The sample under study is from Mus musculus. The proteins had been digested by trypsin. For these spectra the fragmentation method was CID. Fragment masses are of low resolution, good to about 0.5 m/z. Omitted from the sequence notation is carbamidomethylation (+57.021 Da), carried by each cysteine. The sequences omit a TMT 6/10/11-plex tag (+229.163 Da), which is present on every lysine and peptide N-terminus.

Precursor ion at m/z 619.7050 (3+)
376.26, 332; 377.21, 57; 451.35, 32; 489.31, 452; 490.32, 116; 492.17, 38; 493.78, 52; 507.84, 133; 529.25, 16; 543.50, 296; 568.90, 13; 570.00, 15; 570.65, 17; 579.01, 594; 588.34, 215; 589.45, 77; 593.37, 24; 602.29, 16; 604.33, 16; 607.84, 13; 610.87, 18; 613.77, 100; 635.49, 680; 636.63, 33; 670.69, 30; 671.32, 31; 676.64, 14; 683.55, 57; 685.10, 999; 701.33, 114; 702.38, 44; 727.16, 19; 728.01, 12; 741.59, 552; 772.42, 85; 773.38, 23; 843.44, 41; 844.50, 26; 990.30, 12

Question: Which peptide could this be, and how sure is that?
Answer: {"FDTHGNLAALVLK": "99%"}

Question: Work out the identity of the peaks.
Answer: [(376.26, "y1"), (451.35, "b6++"), (489.31, "y2"), (490.32, "y2 isotope"), (492.17, "b2"), (507.84, "b7++"), (543.50, "b8++"), (579.01, "b9++"), (588.34, "y3"), (589.45, "y3 isotope"), (593.37, "b3"), (613.77, "parent-H2O+++"), (635.49, "b10++"), (685.10, "b11++"), (701.33, "y4"), (702.38, "y4 isotope"), (741.59, "b12++"), (772.42, "y5"), (773.38, "y5 isotope"), (843.44, "y6"), (844.50, "y6 isotope")]

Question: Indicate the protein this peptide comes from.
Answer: Protein dispatched homolog 2 (Disp2, Q8CIP5), residues 849 to 861.

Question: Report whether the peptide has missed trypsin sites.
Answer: None present.